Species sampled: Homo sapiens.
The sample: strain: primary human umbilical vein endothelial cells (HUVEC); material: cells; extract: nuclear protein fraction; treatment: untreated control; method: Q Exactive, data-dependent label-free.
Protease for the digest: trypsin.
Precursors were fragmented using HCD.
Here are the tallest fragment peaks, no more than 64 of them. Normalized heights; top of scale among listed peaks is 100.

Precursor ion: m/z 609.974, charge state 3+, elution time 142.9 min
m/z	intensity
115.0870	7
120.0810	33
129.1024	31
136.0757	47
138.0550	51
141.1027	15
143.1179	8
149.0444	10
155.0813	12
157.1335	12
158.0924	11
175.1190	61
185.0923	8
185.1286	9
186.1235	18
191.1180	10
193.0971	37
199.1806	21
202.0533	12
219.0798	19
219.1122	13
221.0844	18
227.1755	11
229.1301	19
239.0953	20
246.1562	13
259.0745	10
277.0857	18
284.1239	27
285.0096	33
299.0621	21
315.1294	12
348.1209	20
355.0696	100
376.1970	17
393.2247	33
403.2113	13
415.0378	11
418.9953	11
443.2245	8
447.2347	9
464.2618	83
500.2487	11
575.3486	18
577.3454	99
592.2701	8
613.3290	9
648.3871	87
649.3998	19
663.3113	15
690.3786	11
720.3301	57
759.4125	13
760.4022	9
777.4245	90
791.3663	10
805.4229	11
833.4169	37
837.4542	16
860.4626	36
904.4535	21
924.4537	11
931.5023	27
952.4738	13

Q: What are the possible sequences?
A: GYGKDAAGIAM(ox)EAIAFAR, 99%

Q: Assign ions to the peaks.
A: 175.1190 is y1 | 246.1562 is y2 | 393.2247 is y3 | 464.2618 is y4 | 577.3454 is y5 | 648.3871 is y6 | 777.4245 is y7 | 924.4537 is y8 | 592.2701 is b6 | 663.3113 is b7 | 720.3301 is b8 | 833.4169 is b9 | 904.4535 is b10 | 158.0924 is y1-NH3 | 229.1301 is y2-NH3 | 376.1970 is y3-NH3 | 447.2347 is y4-NH3 | 759.4125 is y7-H2O | 760.4022 is y7-NH3 | 860.4626 is y8-CH4SO | 931.5023 is y9-CH4SO | 193.0971 is a2 | 805.4229 is a9 | 157.1335 is internal IA-CO | 185.1286 is internal IA | 186.1235 is internal GK | 191.1180 is internal AF-CO | 219.0798 is internal AM(ox) | 219.1122 is internal AF | 259.0745 is internal M(ox)E-H2O | 277.0857 is internal M(ox)E | 315.1294 is internal DAAG | 348.1209 is internal AM(ox)E | 120.0810 is F immonium | 136.0757 is Y immonium

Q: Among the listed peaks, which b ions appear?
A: b6, b7, b8, b9 and b10.